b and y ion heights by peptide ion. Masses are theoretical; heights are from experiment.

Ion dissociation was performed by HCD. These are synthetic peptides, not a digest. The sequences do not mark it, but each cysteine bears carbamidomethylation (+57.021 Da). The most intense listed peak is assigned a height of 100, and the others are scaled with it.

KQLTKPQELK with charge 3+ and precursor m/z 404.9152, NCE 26
#1 [147.1128, 27] y1
#2 [257.1608, 6] b2
#3 [260.1969, 42] y2
#4 [300.1974, 1] b5^2
#5 [307.6790, 56] y5^2
#6 [348.7238, 2] b6^2
#7 [370.2449, 10] b3
#8 [371.7265, 10] y6^2
#9 [389.2395, 6] y3
#10 [412.7531, 2] b7^2
#11 [422.2504, 15] y7^2
#12 [471.2926, 15] b4
#13 [477.2744, 17] b8^2
#14 [478.7924, 68] y8^2
#15 [517.2980, 10] y4
#16 [533.8164, 79] b9^2
#17 [542.8217, 76] y9^2
#18 [599.3875, 11] b5
#19 [614.3508, 100] y5
#20 [742.4457, 13] y6
#21 [824.4988, 1] b7
#22 [843.4935, 20] y7
#23 [953.5414, 1] b8

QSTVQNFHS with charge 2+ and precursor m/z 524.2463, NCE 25
#1 [106.0499, 18] y1
#2 [216.0979, 18] b2
#3 [243.1088, 24] y2
#4 [366.1772, 30] y6^2
#5 [390.1772, 16] y3
#6 [504.2201, 38] y4
#7 [632.2787, 100] y5
#8 [731.3471, 19] y6
#9 [832.3948, 38] y7

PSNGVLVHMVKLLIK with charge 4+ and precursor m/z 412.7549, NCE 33
#1 [147.1128, 62] y1
#2 [185.0921, 21] b2
#3 [260.1969, 39] y2
#4 [299.1350, 21] b3
#5 [327.8808, 9] y8^3
#6 [356.1565, 52] b4
#7 [373.2809, 29] y3
#8 [402.7218, 30] b8^2
#9 [455.2249, 30] b5
#10 [468.2420, 9] b9^2
#11 [486.3650, 16] y4
#12 [491.3175, 100] y8^2
#13 [540.8517, 36] y9^2
#14 [568.3090, 13] b6
#15 [597.3937, 26] y10^2
#16 [614.4600, 17] y5
#17 [713.5284, 25] y6
#18 [844.5688, 42] y7
#19 [981.6277, 19] y8

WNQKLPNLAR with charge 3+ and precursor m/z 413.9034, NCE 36
#1 [175.1190, 20] y1
#2 [246.1561, 11] y2
#3 [285.6715, 8] y5^2
#4 [301.1295, 3] b2
#5 [342.2136, 3] y6^2
#6 [359.2401, 11] y3
#7 [406.2610, 1] y7^2
#8 [429.1881, 1] b3
#9 [473.2831, 19] y4
#10 [570.3358, 100] y5
#11 [670.3671, 1] b5
#12 [683.4199, 27] y6
#13 [811.5148, 12] y7

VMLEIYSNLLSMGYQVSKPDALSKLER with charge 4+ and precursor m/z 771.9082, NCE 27
#1 [175.1190, 9] y1
#2 [231.1162, 82] b2
#3 [249.1571, 17] y6^3
#4 [273.1739, 3] y4^2
#5 [344.2002, 24] b3
#6 [408.7505, 6] y7^2
#7 [417.2456, 3] y3
#8 [473.2428, 33] b4
#9 [514.7904, 10] y9^2
#10 [545.3018, 4] y14^3
#11 [564.3090, 9] y15^3
#12 [578.8379, 6] y10^2
#13 [586.3269, 18] b5
#14 [607.9891, 8] y16^3
#15 [622.3539, 18] y11^2
#16 [636.9998, 16] y17^3
#17 [671.8881, 13] y12^2
#18 [674.6945, 19] y18^3
#19 [712.3892, 7] y19^3
#20 [735.9174, 12] y13^2
#21 [749.3902, 15] b6
#22 [750.4034, 26] y20^3
#23 [779.4141, 40] y21^3
#24 [817.4490, 10] y14^2
#25 [833.7686, 67] y22^3
#26 [845.9598, 55] y15^2
#27 [871.4633, 34] y23^3
#28 [911.4800, 28] y16^2
#29 [914.4775, 20] y24^3
#30 [931.5208, 9] y8
#31 [950.4652, 8] b8
#32 [952.1722, 14] y25^3
#33 [954.9960, 100] y17^2
#34 [1011.5381, 48] y18^2
#35 [1028.5735, 15] y9
#36 [1063.5492, 12] b9
#37 [1068.0801, 13] y19^2
#38 [1125.1016, 12] y20^2
#39 [1168.6176, 21] y21^2
#40 [1250.1493, 17] y22^2
#41 [1306.6913, 6] y23^2

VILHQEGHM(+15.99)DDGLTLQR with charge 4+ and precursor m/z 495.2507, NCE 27
#1 [175.1190, 5] y1
#2 [208.6344, 4] y3^2
#3 [213.1598, 9] b2
#4 [259.1583, 11] y4^2
#5 [303.1775, 32] y2
#6 [315.7003, 1] y5^2
#7 [326.2438, 1] b3
#8 [416.2616, 40] y3
#9 [431.1960, 1] b11^3
#10 [450.2032, 2] b12^3
#11 [457.7458, 2] b8^2
#12 [463.3027, 2] b4
#13 [517.3093, 55] y4
#14 [521.5804, 3] b14^3
#15 [531.2635, 4] b9^2
#16 [532.7557, 1] y9^2
#17 [551.5864, 8] y14^3
#18 [588.7770, 3] b10^2
#19 [589.2811, 18] y15^3
#20 [591.3613, 1] b5
#21 [626.9758, 9] y16^3
#22 [629.7959, 1] y11^2
#23 [630.3933, 1] y5
#24 [646.2904, 9] b11^2
#25 [674.8011, 100] b12^2
#26 [687.4148, 2] y6
#27 [694.3171, 1] y12^2
#28 [720.4039, 2] b6
#29 [731.3432, 18] b13^2
#30 [758.3464, 2] y13^2
#31 [777.4254, 1] b7
#32 [781.8670, 4] b14^2
#33 [802.4418, 2] y7
#34 [826.8759, 2] y14^2
#35 [914.4843, 2] b8
#36 [917.4687, 1] y8

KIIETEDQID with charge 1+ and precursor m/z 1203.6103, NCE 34
#1 [134.0448, 4] y1
#2 [242.1863, 12] b2
#3 [247.1288, 3] y2
#4 [355.2704, 39] b3
#5 [375.1874, 4] y3
#6 [484.3130, 39] b4
#7 [490.2144, 4] y4
#8 [585.3607, 29] b5
#9 [714.4033, 43] b6
#10 [720.3046, 3] y6
#11 [829.4302, 100] b7
#12 [849.3472, 3] y7
#13 [957.4888, 77] b8
#14 [962.4313, 3] y8
#15 [1070.5729, 43] b9